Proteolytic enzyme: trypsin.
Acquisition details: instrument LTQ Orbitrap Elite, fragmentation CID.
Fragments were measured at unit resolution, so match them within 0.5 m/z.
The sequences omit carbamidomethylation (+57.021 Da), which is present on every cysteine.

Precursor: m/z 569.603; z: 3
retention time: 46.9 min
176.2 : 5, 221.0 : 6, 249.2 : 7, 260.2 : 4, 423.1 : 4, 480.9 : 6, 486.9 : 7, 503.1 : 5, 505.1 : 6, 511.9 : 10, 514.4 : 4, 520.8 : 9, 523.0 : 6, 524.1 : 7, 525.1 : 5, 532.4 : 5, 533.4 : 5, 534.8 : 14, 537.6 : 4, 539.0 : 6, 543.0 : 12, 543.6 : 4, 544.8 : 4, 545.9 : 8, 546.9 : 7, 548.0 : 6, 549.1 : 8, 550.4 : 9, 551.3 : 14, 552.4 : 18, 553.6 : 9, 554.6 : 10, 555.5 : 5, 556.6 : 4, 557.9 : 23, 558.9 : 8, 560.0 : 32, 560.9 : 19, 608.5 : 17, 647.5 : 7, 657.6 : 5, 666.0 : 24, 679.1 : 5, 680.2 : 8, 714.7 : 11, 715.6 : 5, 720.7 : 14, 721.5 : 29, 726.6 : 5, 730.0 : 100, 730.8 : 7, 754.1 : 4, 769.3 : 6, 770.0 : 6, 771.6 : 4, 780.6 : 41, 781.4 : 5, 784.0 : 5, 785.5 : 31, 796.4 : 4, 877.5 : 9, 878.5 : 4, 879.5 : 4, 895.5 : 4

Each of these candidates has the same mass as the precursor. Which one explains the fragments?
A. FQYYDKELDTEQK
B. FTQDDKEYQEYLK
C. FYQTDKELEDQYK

Best fit: B
Tally of matched b and y ions: 4 for A, 12 for B and 2 for C.

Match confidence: 99%
Labelled peaks: [(221.0, "a2"), (249.2, "b2"), (260.2, "y2"), (514.4, "b8++"), (520.8, "y12+++"), (552.4, "y4"), (608.5, "y9++"), (666.0, "y10++"), (680.2, "y5"), (730.0, "y11++"), (780.6, "y12++")]